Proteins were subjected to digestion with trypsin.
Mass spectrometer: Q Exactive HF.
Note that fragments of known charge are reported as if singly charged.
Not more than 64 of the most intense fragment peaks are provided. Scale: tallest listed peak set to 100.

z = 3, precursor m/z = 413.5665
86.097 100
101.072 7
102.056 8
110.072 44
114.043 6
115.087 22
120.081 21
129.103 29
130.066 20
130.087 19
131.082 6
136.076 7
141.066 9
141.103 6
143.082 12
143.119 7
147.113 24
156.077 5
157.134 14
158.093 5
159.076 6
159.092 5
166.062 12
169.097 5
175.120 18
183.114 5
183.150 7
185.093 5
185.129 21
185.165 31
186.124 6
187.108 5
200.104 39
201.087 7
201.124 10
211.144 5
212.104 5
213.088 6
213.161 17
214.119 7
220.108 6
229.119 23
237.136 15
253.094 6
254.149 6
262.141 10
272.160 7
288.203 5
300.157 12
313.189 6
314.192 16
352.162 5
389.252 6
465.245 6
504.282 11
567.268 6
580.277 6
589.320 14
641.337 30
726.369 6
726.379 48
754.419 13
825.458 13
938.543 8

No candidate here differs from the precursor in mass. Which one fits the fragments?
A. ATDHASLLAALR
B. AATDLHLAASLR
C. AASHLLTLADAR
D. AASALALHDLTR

D

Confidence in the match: 99%
Assignments: L/I immonium = 86.097, H immonium = 110.072, a2 = 115.087, b2 = 143.082, y1-NH3 = 158.093, y1 = 175.120, y3-H2O++ = 186.124, b3-H2O = 212.104, internal SAL-H2O = 254.149, internal SAL = 272.160, y3 = 389.252, y4 = 504.282, y5 = 641.337, y6 = 754.419, y7 = 825.458, y8 = 938.543